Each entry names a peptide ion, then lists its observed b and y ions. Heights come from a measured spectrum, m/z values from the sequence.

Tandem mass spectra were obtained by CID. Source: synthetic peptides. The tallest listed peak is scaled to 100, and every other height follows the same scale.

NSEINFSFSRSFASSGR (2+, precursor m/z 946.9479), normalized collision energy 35
<331.125, 9> (b3)
<406.204, 9> (y4)
<477.242, 11> (y5)
<551.275, 6> (y10^2)
<558.252, 3> (b5)
<594.791, 6> (y11^2)
<624.310, 9> (y6)
<668.326, 9> (y12^2)
<705.320, 6> (b6)
<708.831, 6> (b12^2)
<711.342, 34> (y7)
<725.347, 11> (y13^2)
<744.349, 3> (b13^2)
<781.889, 100> (y14^2)
<846.410, 14> (y15^2)
<889.926, 17> (y16^2)
<939.421, 20> (b8)
<1182.554, 17> (b10)
<1188.576, 6> (y11)
<1269.586, 6> (b11)
<1416.654, 9> (b12)
<1487.691, 14> (b13)
<1574.723, 6> (b14)
<1718.777, 6> (b16)

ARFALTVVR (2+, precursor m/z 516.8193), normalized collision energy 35
<175.119, 43> (y1)
<228.146, 19> (b2)
<274.187, 6> (y2)
<330.695, 3> (b6^2)
<373.256, 10> (y3)
<375.214, 4> (b3)
<403.250, 2> (y7^2)
<446.251, 4> (b4)
<474.303, 29> (y4)
<481.301, 9> (y8^2)
<559.335, 8> (b5)
<587.388, 31> (y5)
<658.425, 39> (y6)
<660.383, 18> (b6)
<759.451, 54> (b7)
<805.493, 100> (y7)
<858.520, 70> (b8)

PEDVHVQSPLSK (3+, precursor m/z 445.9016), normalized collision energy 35
<147.113, 7> (y1)
<227.103, 17> (b2)
<234.145, 15> (y2)
<289.632, 37> (b5^2)
<330.190, 5> (y6^2)
<339.166, 15> (b6^2)
<342.130, 82> (b3)
<347.229, 6> (y3)
<379.724, 28> (y7^2)
<403.196, 29> (b7^2)
<441.198, 3> (b4)
<448.253, 3> (y8^2)
<495.238, 17> (b9^2)
<497.788, 100> (y9^2)
<531.314, 43> (y5)
<551.780, 23> (b10^2)
<555.301, 72> (y10^2)
<578.257, 56> (b5)
<595.296, 15> (b11^2)
<619.822, 86> (y11^2)
<659.372, 47> (y6)
<677.325, 13> (b6)
<758.441, 33> (y7)
<805.384, 4> (b7)
<892.416, 6> (b8)
<895.500, 1> (y8)

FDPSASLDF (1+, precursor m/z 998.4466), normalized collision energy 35
<447.187, 1> (b4)
<481.229, 1> (y4)
<518.225, 16> (b5)
<552.266, 4> (y5)
<605.257, 20> (b6)
<718.341, 91> (b7)
<736.351, 100> (y7)
<833.368, 70> (b8)
<851.378, 3> (y8)

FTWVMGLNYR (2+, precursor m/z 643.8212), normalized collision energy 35
<249.123, 7> (b2)
<338.182, 8> (y2)
<435.203, 16> (b3)
<452.225, 24> (y3)
<519.763, 51> (y8^2)
<534.271, 29> (b4)
<565.309, 12> (y4)
<570.287, 5> (y9^2)
<622.331, 93> (y5)
<665.312, 19> (b5)
<722.333, 5> (b6)
<753.371, 100> (y6)
<835.417, 10> (b7)
<852.440, 37> (y7)
<949.460, 4> (b8)
<1038.519, 28> (y8)
<1112.523, 3> (b9)
<1139.567, 2> (y9)

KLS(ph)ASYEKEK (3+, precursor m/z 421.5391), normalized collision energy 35
<147.113, 28> (y1)
<202.629, 17> (y3^2)
<205.096, 4> (b3^2)
<240.615, 14> (b4^2)
<242.186, 23> (b2)
<267.150, 11> (y4^2)
<276.155, 19> (y2)
<284.131, 5> (b5^2)
<348.682, 59> (y5^2)
<365.662, 23> (b6^2)
<392.198, 39> (y6^2)
<404.250, 62> (y3)
<409.185, 26> (b3)
<427.716, 30> (y7^2)
<430.184, 1> (b7^2)
<480.222, 9> (b4)
<494.231, 2> (b8^2)
<511.216, 38> (y8^2)
<533.293, 100> (y4)
<558.752, 39> (b9^2)
<567.254, 30> (b5)
<567.758, 82> (y9^2)
<696.356, 31> (y5)
<730.317, 9> (b6)
<783.388, 3> (y6)
<859.360, 8> (b7)
<987.455, 2> (b8)

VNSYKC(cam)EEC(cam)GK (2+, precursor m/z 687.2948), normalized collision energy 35
<214.119, 5> (b2)
<296.658, 3> (b5^2)
<301.151, 8> (b3)
<364.165, 29> (y3)
<464.214, 8> (b4)
<493.208, 22> (y4)
<537.223, 24> (y8^2)
<580.739, 59> (y9^2)
<592.309, 8> (b5)
<614.242, 20> (b10^2)
<622.250, 22> (y5)
<637.761, 100> (y10^2)
<782.281, 76> (y6)
<881.382, 22> (b7)
<910.376, 29> (y7)
<1010.425, 15> (b8)
<1073.439, 51> (y8)
<1160.471, 36> (y9)
<1170.455, 3> (b9)
<1227.477, 5> (b10)

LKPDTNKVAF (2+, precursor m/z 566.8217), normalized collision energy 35
<237.123, 3> (y2)
<242.186, 21> (b2)
<446.232, 16> (y8^2)
<448.764, 4> (b8^2)
<454.266, 2> (b4)
<484.282, 19> (b9^2)
<510.280, 5> (y9^2)
<679.377, 4> (y6)
<794.404, 1> (y7)
<797.452, 2> (b7)
<891.457, 100> (y8)
<896.520, 4> (b8)
<967.557, 1> (b9)

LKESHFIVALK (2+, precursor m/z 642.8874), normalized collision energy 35
<242.186, 16> (b2)
<260.197, 6> (y2)
<331.234, 14> (y3)
<371.229, 16> (b3)
<414.261, 3> (y7^2)
<430.302, 11> (y4)
<457.777, 2> (y8^2)
<458.261, 5> (b4)
<477.774, 2> (b8^2)
<513.293, 21> (b9^2)
<522.298, 12> (y9^2)
<543.386, 10> (y5)
<569.835, 25> (b10^2)
<586.345, 41> (y10^2)
<595.320, 14> (b5)
<690.455, 22> (y6)
<742.388, 9> (b6)
<827.514, 20> (y7)
<855.472, 14> (b7)
<914.546, 45> (y8)
<954.541, 19> (b8)
<1025.578, 30> (b9)
<1043.588, 100> (y9)
<1138.662, 30> (b10)

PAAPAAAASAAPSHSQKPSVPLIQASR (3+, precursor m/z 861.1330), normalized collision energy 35
<337.187, 3> (b4)
<408.224, 3> (b5)
<461.247, 1> (y4)
<479.261, 8> (b6)
<485.788, 1> (y9^2)
<534.314, 2> (y10^2)
<550.298, 10> (b7)
<574.331, 2> (y5)
<586.296, 3> (b14^2)
<598.362, 4> (y11^2)
<621.336, 10> (b8)
<662.391, 1> (y12^2)
<687.415, 3> (y6)
<693.842, 4> (b16^2)
<705.907, 6> (y13^2)
<708.367, 6> (b9)
<757.889, 15> (b17^2)
<774.436, 6> (y14^2)
<779.405, 7> (b10)
<784.468, 15> (y7)
<806.416, 5> (b18^2)
<850.442, 19> (b11)
<866.479, 9> (y16^2)
<883.536, 24> (y8)
<899.466, 7> (b20^2)
<901.997, 32> (y17^2)
<937.516, 32> (y18^2)
<947.495, 2> (b12)
<947.992, 4> (b21^2)
<970.568, 2> (y9)
<981.032, 54> (y19^2)
<1004.534, 2> (b22^2)
<1016.550, 59> (y20^2)
<1034.526, 2> (b13)
<1052.069, 47> (y21^2)
<1061.076, 3> (b23^2)
<1067.621, 40> (y10)
<1087.587, 23> (y22^2)
<1123.106, 4> (y23^2)
<1125.105, 2> (b24^2)
<1160.624, 3> (b25^2)
<1171.585, 100> (b14)
<1195.716, 4> (y11)
<1204.140, 2> (b26^2)
<1207.151, 10> (y25^2)
<1242.670, 2> (y26^2)
<1258.617, 1> (b15)
<1386.676, 1> (b16)
<1410.806, 2> (y13)